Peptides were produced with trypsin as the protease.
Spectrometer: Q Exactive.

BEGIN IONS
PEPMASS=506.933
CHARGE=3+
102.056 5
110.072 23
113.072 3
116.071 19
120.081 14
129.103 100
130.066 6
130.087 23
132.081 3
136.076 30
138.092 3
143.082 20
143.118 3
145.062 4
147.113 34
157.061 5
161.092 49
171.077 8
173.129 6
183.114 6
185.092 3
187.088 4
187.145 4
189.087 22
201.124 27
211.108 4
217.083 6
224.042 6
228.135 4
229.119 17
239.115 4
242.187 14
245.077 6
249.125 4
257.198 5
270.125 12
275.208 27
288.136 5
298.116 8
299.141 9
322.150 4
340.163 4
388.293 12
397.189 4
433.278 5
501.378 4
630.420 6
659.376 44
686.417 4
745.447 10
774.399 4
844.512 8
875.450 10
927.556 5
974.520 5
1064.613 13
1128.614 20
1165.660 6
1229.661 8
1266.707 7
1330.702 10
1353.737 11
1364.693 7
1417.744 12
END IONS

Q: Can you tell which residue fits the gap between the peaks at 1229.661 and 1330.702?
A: Gap of 101.041 observed, consistent with residue mass 101.048 for threonine (T).

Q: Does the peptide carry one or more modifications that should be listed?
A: Yes, specifically oxidation on M6.

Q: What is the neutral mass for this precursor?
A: Taking the proton mass 1.00728 off the m/z and then multiplying by 3 gives 1517.777 Da.

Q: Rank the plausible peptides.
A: TSTTHM(ox)VDEILKK (prob. 99%)

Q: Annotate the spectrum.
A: 129.103 -> y1-H2O, 161.092 -> a2, 147.113 -> y1, 275.208 -> y2, 130.087 -> y1-NH3, 110.072 -> Imm-H, 189.087 -> b2, 1128.614 -> y9, 1064.613 -> y9-CH4SO, 388.293 -> y3, 1417.744 -> y12, 1353.737 -> y12-CH4SO, 1330.702 -> y11, 745.447 -> y6, 171.077 -> b2-H2O, 1229.661 -> y10, 844.512 -> y7, 1266.707 -> y11-CH4SO, 1165.660 -> y10-CH4SO, 630.420 -> y5, 102.056 -> Imm-E, 257.198 -> y2-H2O, 974.520 -> y8-NH3, 927.556 -> y8-CH4SO, 340.163 -> TTH internal, 501.378 -> y4, 322.150 -> TTH-H2O internal

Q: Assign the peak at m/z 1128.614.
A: You are looking at y9 at m/z 1128.614, which corresponds to the last 9 residues (HMVDEILKK), charge 1+.